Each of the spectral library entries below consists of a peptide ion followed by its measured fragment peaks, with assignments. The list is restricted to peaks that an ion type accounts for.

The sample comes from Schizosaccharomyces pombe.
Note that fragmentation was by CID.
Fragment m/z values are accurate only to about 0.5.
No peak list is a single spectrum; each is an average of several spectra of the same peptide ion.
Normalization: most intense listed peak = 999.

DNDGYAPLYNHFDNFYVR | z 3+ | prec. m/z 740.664
345.1 30 b3
385.1 33 b4-NH3
565.2 59 b5
566.2 15 b5 isotope
606.2 21 y9^2+
619.2 82 b6-NH3
620.3 18 b6-NH3 isotope
636.2 37 b6
687.9 81 y10^2+
704.5 47 b12^2+
793.1 999 y12^2+
828.7 790 y13^2+
910.2 205 y14^2+
938.5 306 y15^2+
996.2 480 y16^2+
Certainty: very high

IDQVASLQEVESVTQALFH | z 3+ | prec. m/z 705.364
303.2 232 y2
416.3 216 y3
456.3 62 b4
487.3 198 y4
516.4 73 y9^2+
527.3 163 b5
614.4 104 b6
615.4 154 y5
641.4 180 b12-H2O^2+
691.0 659 b13-H2O^2+
716.4 261 y6
717.4 79 y6 isotope
741.5 120 b14-H2O^2+
750.7 211 b14^2+ or y13^2+
794.4 115 y14^2+
814.4 137 b15^2+
821.0 113 y15-H2O^2+
830.2 176 y15^2+
841.0 119 b16-H2O^2+
850.1 999 b16^2+
855.4 66 b8
870.6 92 y16-H2O^2+
897.6 97 b17-H2O^2+
902.5 115 y8
906.5 440 b17^2+
943.5 79 y17^2+
1083.5 115 b10
Certainty: very high

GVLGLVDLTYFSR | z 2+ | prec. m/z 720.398
262.2 106 y2
409.3 388 y3
412.3 143 a5
440.3 260 b5
539.4 388 b6
572.3 914 y4
573.4 103 y4 isotope
636.4 77 b7-H2O
642.4 330 y11^2+
655.5 79 y5-H2O
673.3 619 y5
674.4 94 y5 isotope
711.5 511 precursor-H2O^2+
749.3 77 b8-H2O
767.4 353 b8
768.5 84 b8 isotope
786.5 251 y6
850.5 255 b9-H2O
868.5 597 b9
869.5 116 b9 isotope
901.4 999 y7
902.5 155 y7 isotope
982.5 88 y8-H2O
1000.5 870 y8
1001.5 159 y8 isotope
1013.5 210 b10-H2O
1031.5 197 b10
1113.7 95 y9
1170.6 230 y10
1178.6 216 b11
1265.7 125 b12
Certainty: very high

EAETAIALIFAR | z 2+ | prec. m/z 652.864
246.2 160 y2
393.3 999 y3
413.3 47 b4-H2O
484.2 260 b5-H2O
502.3 194 b5
506.4 772 y4
597.3 286 b6-H2O
615.3 234 b6
619.4 500 y5
620.5 51 y5 isotope
644.0 205 precursor-H2O^2+
668.3 294 b7-H2O
686.3 197 b7
690.5 826 y6
691.5 49 y6 isotope
781.3 390 b8-H2O
782.4 49 b8-H2O isotope
799.4 417 b8
800.5 47 b8 isotope
803.5 792 y7
804.5 48 y7 isotope
874.5 154 y8
894.4 412 b9-H2O
912.4 641 b9
913.4 46 b9 isotope
975.6 126 y9
1041.4 124 b10-H2O
1059.5 271 b10
1104.6 60 y10
1112.5 53 b11-H2O
1130.5 126 b11
Certainty: very high